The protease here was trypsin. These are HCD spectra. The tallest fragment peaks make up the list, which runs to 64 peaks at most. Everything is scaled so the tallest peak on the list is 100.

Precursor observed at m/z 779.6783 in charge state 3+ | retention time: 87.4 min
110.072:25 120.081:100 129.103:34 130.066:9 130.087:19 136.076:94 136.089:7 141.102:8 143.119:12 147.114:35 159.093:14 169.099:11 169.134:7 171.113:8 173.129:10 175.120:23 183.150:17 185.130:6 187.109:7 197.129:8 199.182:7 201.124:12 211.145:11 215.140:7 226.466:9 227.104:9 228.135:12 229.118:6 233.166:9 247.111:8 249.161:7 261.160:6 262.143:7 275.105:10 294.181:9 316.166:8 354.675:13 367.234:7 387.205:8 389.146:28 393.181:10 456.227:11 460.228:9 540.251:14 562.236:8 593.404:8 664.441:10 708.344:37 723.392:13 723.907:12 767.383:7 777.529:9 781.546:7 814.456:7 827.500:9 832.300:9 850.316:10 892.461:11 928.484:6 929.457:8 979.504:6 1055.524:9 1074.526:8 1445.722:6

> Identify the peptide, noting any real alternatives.
[Gln->pyro-Glu]-QYNMDNTLDGFYIAPAFMDK
Assignment confidence: almost certain

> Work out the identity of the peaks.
[(147.114, "y1"), (262.143, "y2"), (393.181, "y3"), (540.251, "y4"), (708.344, "y6"), (354.675, "y6(2+)"), (892.461, "y8"), (1055.524, "y9"), (275.105, "b2"), (389.146, "b3"), (850.316, "b7"), (129.103, "y1-H2O"), (130.087, "y1-NH3"), (832.300, "b7-H2O"), (247.111, "a2"), (141.102, "internal-AP-CO"), (169.099, "internal-AP"), (185.130, "internal-IA"), (197.129, "internal-TL-H2O"), (201.124, "internal-LD-CO"), (215.140, "internal-TL"), (229.118, "internal-LD"), (316.166, "internal-PAF"), (387.205, "internal-APAF"), (562.236, "internal-PAFMD"), (120.081, "Imm-F"), (136.076, "Imm-Y")]

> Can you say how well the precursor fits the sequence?
The calculated m/z is 779.6783, so the error is 0.0 ppm.